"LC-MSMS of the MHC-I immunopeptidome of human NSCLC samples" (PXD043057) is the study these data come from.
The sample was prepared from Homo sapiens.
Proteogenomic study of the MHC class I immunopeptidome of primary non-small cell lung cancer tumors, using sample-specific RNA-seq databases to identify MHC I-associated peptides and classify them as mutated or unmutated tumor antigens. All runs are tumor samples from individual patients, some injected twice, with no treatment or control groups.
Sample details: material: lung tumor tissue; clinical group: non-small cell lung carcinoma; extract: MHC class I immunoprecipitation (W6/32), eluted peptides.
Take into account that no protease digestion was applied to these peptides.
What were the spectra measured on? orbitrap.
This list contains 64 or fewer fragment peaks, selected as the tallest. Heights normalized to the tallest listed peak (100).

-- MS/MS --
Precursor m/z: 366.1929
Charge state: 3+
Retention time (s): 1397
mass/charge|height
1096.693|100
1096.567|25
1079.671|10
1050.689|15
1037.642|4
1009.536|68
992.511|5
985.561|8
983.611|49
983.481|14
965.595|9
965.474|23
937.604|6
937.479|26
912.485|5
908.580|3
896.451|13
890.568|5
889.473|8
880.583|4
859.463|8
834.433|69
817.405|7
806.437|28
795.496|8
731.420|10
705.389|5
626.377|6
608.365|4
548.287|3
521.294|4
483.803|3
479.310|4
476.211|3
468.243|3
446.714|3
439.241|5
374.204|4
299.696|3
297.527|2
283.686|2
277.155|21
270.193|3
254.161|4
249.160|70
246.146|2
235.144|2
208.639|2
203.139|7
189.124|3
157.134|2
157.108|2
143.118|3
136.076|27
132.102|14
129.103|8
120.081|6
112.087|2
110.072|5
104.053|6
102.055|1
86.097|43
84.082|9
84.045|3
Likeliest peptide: SPRAHREML 99%
Molecular formula: C45H77N17O13S
Monoisotopic mass: 1095.5607 Da
Precursor mass error: -3.5 ppm
Protein match: Ribosomal RNA processing protein 1 homolog B (RRP1B, Q14684)
Organism: Homo sapiens
Observed mass: 1095.557 Da
Order not fixed by the main ion series: R3-H5
Labelled peaks: b7 (834.433), y8 (1009.536), immonium L/I (86.097), a7 (806.437), a8 (937.479), parent (1096.567), b8 (965.474), y1 (132.102), b7-17 (817.405), immonium M (104.053), y8-17 (992.511), y7 (912.485), b6 (705.389), immonium H (110.072), immonium E-18 (84.045), y4 (548.287), immonium R-17 (112.087), immonium E (102.055)